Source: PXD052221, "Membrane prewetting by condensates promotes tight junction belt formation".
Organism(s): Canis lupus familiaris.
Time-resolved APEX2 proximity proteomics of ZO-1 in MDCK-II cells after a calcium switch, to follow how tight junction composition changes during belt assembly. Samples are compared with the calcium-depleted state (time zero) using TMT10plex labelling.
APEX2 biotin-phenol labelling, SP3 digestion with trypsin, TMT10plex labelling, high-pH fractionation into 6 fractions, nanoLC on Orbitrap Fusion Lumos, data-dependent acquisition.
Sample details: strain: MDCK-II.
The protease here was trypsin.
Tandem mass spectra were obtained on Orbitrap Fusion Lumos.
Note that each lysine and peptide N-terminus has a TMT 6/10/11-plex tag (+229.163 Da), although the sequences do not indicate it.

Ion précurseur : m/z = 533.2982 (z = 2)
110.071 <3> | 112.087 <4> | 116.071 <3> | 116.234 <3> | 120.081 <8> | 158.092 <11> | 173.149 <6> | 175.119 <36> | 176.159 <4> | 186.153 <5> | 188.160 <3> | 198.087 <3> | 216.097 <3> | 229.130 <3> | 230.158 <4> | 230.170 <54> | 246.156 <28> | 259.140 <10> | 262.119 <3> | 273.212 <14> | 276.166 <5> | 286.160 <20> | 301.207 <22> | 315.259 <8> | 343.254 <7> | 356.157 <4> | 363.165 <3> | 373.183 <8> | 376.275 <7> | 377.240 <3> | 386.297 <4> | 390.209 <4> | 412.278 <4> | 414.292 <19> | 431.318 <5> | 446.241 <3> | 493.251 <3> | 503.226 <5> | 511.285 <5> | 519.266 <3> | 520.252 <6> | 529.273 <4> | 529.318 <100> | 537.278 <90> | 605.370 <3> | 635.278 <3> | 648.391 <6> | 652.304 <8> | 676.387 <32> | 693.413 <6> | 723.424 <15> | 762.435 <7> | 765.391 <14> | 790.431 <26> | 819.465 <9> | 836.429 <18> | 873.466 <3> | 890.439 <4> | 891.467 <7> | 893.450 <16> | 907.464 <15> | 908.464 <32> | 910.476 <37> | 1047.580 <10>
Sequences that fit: {"ALDFNTR": "99%"}
PTMs: only the fixed ones | Error: +0.1 ppm | Share of listed intensity explained: 62% | Cleavages seen: 6 of 6 | Protein match: SHC-transforming protein 1 (SHC1, A0A8C0PA17) | Residues: 171-177 | Organism: Canis lupus | Observed mass: 1064.582 Da | Order not shown by the fragments: none
Fragment ions: b_3 at 529.318; y_4 at 537.278; tag ion at 230.170; y_1 at 175.119; b_4 at 676.387; b_5 at 790.431; b_1 at 301.207; b_2 at 414.292; a_1 at 273.212; y_6 at 765.391; y_1-NH3 at 158.092; y_2-NH3 at 259.140; y_5 at 652.304; imm(F) at 120.081; y_3-NH3 at 373.183; a_5 at 762.435; y_4-NH3 at 520.252; a_4 at 648.391; y_2 at 276.166; a_2 at 386.297; imm(R-NH3) at 112.087; y_3 at 390.209; y_5-NH3 at 635.278; NT internal at 216.097; NT-H2O internal at 198.087; FN internal at 262.119; FNT internal at 363.165; y_4-H2O at 519.266; b_6-H2O at 873.466